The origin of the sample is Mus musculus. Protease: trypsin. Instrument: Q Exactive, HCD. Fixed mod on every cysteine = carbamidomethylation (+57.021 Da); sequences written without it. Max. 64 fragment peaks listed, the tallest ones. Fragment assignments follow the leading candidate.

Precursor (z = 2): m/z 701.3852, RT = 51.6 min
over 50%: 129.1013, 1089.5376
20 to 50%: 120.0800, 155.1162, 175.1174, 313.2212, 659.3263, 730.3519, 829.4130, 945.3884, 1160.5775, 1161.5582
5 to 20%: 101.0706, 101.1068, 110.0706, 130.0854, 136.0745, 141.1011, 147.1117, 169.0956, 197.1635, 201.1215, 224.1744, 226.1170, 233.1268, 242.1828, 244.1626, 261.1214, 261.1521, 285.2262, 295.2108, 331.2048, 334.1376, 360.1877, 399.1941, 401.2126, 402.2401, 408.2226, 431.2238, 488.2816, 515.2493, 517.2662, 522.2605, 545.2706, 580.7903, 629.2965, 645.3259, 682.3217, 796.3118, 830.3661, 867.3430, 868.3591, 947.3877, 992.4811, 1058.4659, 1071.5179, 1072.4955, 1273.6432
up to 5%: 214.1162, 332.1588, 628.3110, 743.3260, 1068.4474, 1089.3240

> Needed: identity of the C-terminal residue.
Lysine [K].

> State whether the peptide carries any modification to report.
No.

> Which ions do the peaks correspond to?
147.1117  y1+
261.1521  y2+
408.2226  y3+
522.2605  y4+
659.3263  y5+
730.3519  y6+
829.4130  y7+
992.4811  y8+
1089.5376  y9+
545.2706  y9++
1160.5775  y10+
580.7903  y10++
1273.6432  y11+
242.1828  b2+
313.2212  b3+
129.1013  y1-H2O+
130.0854  y1-NH3+
1072.4955  y9-NH3+
224.1744  b2-H2O+
295.2108  b3-H2O+
101.1068  a1+
285.2262  a3+
141.1011  int AP-CO
169.0956  int AP
233.1268  int PY-CO
261.1214  int PY
332.1588  int APY
360.1877  int PYV
431.2238  int APYV
682.3217  int PYVAHN
110.0706  imm. H
120.0800  imm. F
136.0745  imm. Y

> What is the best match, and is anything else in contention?
* KIAPYVAHNFNK (confidence 0.99)

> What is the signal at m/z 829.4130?
That peak, m/z 829.4130, is y7+: the last 7 residues (VAHNFNK), charge 1+.

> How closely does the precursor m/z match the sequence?
theoretical_mz=701.3855; error=-0.4 ppm.

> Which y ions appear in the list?
y1, y2, y3, y4, y5, y6, y7, y8, y9, y10 and y11.

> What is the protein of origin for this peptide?
Pyruvate carboxylase, mitochondrial (Pc, Q05920), residues 589 to 600 (shared; other genes: 1).